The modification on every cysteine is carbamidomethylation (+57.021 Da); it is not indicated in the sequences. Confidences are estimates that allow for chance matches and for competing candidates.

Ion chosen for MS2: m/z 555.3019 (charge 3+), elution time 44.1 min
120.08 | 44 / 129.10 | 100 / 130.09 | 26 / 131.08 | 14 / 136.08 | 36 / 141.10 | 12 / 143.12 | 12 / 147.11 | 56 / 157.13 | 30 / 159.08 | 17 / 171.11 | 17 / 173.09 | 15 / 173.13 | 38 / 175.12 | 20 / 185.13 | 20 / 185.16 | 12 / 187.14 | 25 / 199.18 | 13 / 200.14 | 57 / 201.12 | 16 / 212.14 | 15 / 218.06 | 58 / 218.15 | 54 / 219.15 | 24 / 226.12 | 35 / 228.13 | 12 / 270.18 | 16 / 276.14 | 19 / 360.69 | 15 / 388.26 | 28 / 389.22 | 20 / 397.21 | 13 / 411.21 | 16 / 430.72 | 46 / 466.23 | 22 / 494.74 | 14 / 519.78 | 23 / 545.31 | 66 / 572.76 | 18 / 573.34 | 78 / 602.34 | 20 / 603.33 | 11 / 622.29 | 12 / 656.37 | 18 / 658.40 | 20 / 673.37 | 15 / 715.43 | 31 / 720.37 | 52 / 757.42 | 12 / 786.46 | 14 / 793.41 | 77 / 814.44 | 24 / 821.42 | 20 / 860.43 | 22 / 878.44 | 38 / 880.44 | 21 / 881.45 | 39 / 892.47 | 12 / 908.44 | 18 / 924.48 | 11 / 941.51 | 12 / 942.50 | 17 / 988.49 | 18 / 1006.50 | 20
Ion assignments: 147.11 is y1, 218.15 is y2, 388.26 is y4, 573.34 is y6, 720.37 is y7, 360.69 is y7^2+, 821.42 is y8, 411.21 is y8^2+, 878.44 is y9, 1006.50 is y11, 276.14 is b2, 545.31 is b5, 658.40 is b6, 715.43 is b7, 786.46 is b8, 129.10 is y1-H2O, 130.09 is y1-NH3, 200.14 is y2-H2O, 201.12 is y2-NH3, 656.37 is y7-CH4SO, 757.42 is y8-CH4SO, 814.44 is y9-CH4SO, 860.43 is y9-H2O, 430.72 is y9-H2O^2+, 466.23 is y10-H2O^2+, 942.50 is y11-CH4SO, 988.49 is y11-H2O, 494.74 is y11-H2O^2+, 212.14 is b2-CH4SO, 131.08 is internal GT-CO, 143.12 is internal GI-CO, 157.13 is internal IA-CO, 159.08 is internal GT, 171.11 is internal GI, 185.13 is internal IA, 270.18 is internal VGI
Assignment: M[Oxidation]KVGIIGAGTM[Oxidation]GQGIAK (0.99)
Modifications: oxidation on M1 and oxidation on M11
Molecular formula: C70H126N20O22S2
Calculated mass: 1662.8797 Da
Precursor error: +2.5 ppm
Bond coverage: 11 of 16
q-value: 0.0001
Stretches of unproven order: M1-K2, V3-I5, G12-Q13, G14-I15

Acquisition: Digest: trypsin.